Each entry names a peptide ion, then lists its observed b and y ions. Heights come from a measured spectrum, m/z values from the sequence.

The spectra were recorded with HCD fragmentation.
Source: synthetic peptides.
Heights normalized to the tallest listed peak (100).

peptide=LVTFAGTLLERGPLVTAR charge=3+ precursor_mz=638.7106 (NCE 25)
175.119 (1) <y1>
213.160 (27) <b2>
314.207 (6) <b3>
435.269 (1) <y8++>
499.791 (1) <y9++>
532.313 (2) <b5>
556.333 (4) <y10++>
589.334 (1) <b6>
612.875 (2) <y11++>
663.399 (2) <y12++>
690.382 (1) <b7>
691.909 (30) <y13++>
727.428 (34) <y14++>
800.962 (27) <y15++>
851.486 (100) <y16++>
901.020 (4) <y17++>

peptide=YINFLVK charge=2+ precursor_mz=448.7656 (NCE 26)
147.113 (9) <y1>
246.181 (12) <y2>
277.155 (14) <b2>
359.265 (6) <y3>
367.234 (1) <y6++>
391.198 (3) <b3>
506.334 (7) <y4>
538.266 (2) <b4>
620.377 (100) <y5>
651.350 (1) <b5>
733.461 (30) <y6>
750.419 (1) <b6>

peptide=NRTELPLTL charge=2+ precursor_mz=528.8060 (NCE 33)
132.102 (13) <y1>
233.150 (48) <y2>
251.124 (1) <b4++>
271.151 (2) <b2>
307.666 (3) <b5++>
346.234 (1) <y3>
356.193 (20) <b6++>
372.199 (1) <b3>
412.735 (1) <b7++>
443.286 (6) <y4>
463.259 (6) <b8++>
501.242 (36) <b4>
556.370 (1) <y5>
614.326 (100) <b5>
711.378 (4) <b6>
824.462 (51) <b7>
925.510 (6) <b8>

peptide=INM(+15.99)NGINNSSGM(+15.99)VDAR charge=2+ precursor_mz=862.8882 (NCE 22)
175.119 (19) <y1>
228.134 (9) <b2>
246.156 (57) <y2>
361.183 (41) <y3>
375.170 (24) <b3>
460.251 (20) <y4>
489.213 (12) <b4>
546.234 (8) <b5>
607.287 (11) <y5>
659.318 (20) <b6>
664.308 (41) <y6>
675.807 (6) <y13++>
749.325 (52) <y14++>
751.340 (28) <y7>
806.346 (36) <y15++>
838.372 (41) <y8>
887.404 (8) <b8>
952.415 (48) <y9>
974.436 (9) <b9>
1066.458 (100) <y10>
1179.542 (18) <y11>
1236.564 (36) <y12>
1350.607 (17) <y13>
1364.593 (5) <b13>
1479.620 (11) <b14>

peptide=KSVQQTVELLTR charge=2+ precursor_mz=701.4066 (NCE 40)
175.119 (100) <y1>
216.134 (17) <b2>
276.167 (16) <y2>
315.203 (6) <b3>
389.251 (13) <y3>
502.335 (41) <y4>
571.320 (6) <b5>
631.377 (33) <y5>
730.446 (33) <y6>
831.493 (64) <y7>
959.552 (63) <y8>
1087.611 (52) <y9>
1186.679 (29) <y10>
1273.711 (43) <y11>

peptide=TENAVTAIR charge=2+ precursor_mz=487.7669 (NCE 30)
175.119 (29) <y1>
231.098 (51) <b2>
288.203 (6) <y2>
345.140 (14) <b3>
359.240 (7) <y3>
416.178 (16) <b4>
460.288 (53) <y4>
515.246 (5) <b5>
559.356 (44) <y5>
630.393 (32) <y6>
744.436 (100) <y7>

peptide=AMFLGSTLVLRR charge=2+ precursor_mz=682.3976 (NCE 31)
175.119 (100) <y1>
203.085 (56) <b2>
331.220 (5) <y2>
350.153 (87) <b3>
379.256 (5) <y6++>
422.772 (4) <y7++>
444.304 (6) <y3>
451.283 (12) <y8++>
463.237 (10) <b4>
507.825 (23) <y9++>
520.259 (5) <b5>
543.373 (7) <y4>
581.359 (67) <y10++>
646.879 (20) <y11++>
656.457 (10) <y5>
757.504 (8) <y6>
844.536 (9) <y7>
901.558 (43) <y8>
920.491 (5) <b9>
1014.642 (13) <y9>
1161.710 (15) <y10>
1189.676 (39) <b11>

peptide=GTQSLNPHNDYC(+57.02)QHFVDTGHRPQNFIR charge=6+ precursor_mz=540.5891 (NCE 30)
159.076 (64) <b2>
175.119 (36) <y1>
356.533 (17) <y8+++>
375.541 (12) <y9+++>
409.223 (49) <y10+++>
465.767 (17) <y7++>
534.297 (34) <y8++>
562.807 (35) <y9++>
575.297 (36) <y14+++>
613.331 (100) <y10++>
670.845 (83) <y11++>
671.327 (55) <y16+++>
720.379 (98) <y12++>
725.682 (40) <y17+++>
764.024 (16) <y18+++>
774.426 (16) <y6>
793.913 (88) <y13++>
802.038 (47) <y19+++>
862.442 (41) <y14++>